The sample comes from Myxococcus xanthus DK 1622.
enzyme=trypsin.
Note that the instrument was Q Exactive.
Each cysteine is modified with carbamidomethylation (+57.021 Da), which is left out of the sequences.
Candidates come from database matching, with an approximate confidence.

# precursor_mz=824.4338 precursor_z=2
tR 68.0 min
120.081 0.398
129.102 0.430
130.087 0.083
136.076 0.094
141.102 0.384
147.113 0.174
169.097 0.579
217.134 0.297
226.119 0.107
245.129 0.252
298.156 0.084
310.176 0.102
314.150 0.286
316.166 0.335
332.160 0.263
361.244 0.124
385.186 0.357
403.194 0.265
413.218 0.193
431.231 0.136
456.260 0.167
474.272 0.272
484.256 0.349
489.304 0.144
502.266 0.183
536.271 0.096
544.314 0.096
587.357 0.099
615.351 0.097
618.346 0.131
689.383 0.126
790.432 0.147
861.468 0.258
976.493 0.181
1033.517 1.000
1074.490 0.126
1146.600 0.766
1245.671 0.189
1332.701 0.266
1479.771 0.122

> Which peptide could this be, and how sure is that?
APFSVLGDATAEQTLK (99%)

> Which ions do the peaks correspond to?
* 120.081 = Imm-F
* 129.102 = y1-H2O
* 130.087 = y1-NH3
* 141.102 = a2
* 147.113 = y1
* 169.097 = b2
* 217.134 = int PF-CO
* 245.129 = int PF
* 298.156 = b3-H2O
* 314.150 = int PFS-H2O
* 316.166 = b3
* 332.160 = int PFS
* 361.244 = y3
* 385.186 = b4-H2O
* 403.194 = b4
* 431.231 = int PFSV
* 474.272 = a5
* 484.256 = b5-H2O
* 489.304 = y4
* 502.266 = b5
* 544.314 = int PFSVL
* 587.357 = a6
* 615.351 = b6
* 618.346 = y5
* 689.383 = y6
* 790.432 = y7
* 861.468 = y8
* 976.493 = y9
* 1033.517 = y10
* 1146.600 = y11
* 1245.671 = y12
* 1332.701 = y13
* 1479.771 = y14

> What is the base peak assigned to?
The peak at m/z 1033.517 is assigned to y10, which represents the last 10 residues (GDATAEQTLK), charge 1+.

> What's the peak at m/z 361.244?
The signal at m/z 361.244 corresponds to y3, namely the last 3 residues (TLK), charge 1+.

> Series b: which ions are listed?
b2, b3, b4, b5 and b6.

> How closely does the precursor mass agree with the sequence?
The m/z calculates to 824.4331, so the error is +0.9 ppm.